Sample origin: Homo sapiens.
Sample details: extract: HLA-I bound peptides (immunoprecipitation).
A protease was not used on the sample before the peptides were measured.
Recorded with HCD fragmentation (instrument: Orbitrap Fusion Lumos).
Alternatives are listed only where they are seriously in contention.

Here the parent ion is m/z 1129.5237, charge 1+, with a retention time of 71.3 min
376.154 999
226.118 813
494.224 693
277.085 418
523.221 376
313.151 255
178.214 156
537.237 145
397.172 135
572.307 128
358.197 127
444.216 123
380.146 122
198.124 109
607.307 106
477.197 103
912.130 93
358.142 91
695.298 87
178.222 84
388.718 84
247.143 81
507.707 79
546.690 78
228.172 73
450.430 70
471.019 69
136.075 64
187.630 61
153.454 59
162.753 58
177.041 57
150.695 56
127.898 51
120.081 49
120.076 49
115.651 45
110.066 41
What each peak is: 120.081: immonium F | 136.075: immonium Y | 198.124: PQ-CO internal | 226.118: PQ internal | 247.143: VF internal | 277.085: b2 | 313.151: PQS internal | 376.154: b3 | 397.172: y3 | 477.197: y4-NH3 | 494.224: y4 | 523.221: b4 | 572.307: b5-CH4SO | 607.307: y5
ID: M[+15.9949]EVFLPQSY (prob. 0.99)
Mods: oxidation on M1 | Molecular formula: C52H76N10O16S | Mass error: +0.2 ppm | Backbone bonds with an ion: 5 of 8 | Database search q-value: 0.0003 | Protein match: Centrosomal protein of 120 kDa (CEP120, Q8N960) | Position in protein: 501-509 | Organism: Homo sapiens | Neutral mass: 1128.516 Da